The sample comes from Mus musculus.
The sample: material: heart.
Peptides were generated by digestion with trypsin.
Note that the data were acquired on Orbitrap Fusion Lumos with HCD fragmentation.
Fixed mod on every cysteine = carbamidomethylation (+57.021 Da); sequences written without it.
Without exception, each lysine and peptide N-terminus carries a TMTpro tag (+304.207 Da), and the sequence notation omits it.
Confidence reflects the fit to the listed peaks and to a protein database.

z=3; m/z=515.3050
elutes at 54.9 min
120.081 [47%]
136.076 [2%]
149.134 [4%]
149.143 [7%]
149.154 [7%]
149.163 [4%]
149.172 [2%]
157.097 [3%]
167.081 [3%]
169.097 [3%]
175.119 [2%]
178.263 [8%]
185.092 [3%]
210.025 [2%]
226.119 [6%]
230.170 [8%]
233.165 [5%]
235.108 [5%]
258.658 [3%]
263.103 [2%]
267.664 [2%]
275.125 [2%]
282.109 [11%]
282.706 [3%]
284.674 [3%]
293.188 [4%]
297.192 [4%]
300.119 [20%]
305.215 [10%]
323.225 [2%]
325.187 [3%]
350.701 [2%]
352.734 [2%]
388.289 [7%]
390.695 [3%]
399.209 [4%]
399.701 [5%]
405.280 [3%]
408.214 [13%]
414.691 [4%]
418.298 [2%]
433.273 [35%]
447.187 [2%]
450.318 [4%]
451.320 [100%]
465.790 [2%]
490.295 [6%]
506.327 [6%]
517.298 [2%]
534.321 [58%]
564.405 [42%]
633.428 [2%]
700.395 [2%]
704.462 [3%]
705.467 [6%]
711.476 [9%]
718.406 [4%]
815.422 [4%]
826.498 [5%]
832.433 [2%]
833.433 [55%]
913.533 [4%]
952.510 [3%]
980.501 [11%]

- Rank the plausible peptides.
  QTPSDFLK
Certainty: 0.99
Alternatives: none

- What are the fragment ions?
  * 120.081 = imm F
* 157.097 = internal-PS-CO
* 167.081 = internal-PS-H2O
* 185.092 = internal-PS
* 235.108 = internal-DF-CO
* 263.103 = internal-DF
* 282.109 = internal-PSD-H2O
* 282.706 = y2^2
* 300.119 = internal-PSD
* 305.215 = intact tag
* 405.280 = a1
* 433.273 = b1
* 447.187 = internal-PSDF
* 451.320 = y1
* 506.327 = a2
* 517.298 = b2-NH3
* 534.321 = b2
* 564.405 = y2
* 700.395 = b4-H2O
* 711.476 = y3
* 718.406 = b4
* 815.422 = b5-H2O
* 826.498 = y4
* 833.433 = b5
* 913.533 = y5
* 952.510 = a6
* 980.501 = b6

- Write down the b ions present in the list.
  b1, b2, b4, b5 and b6.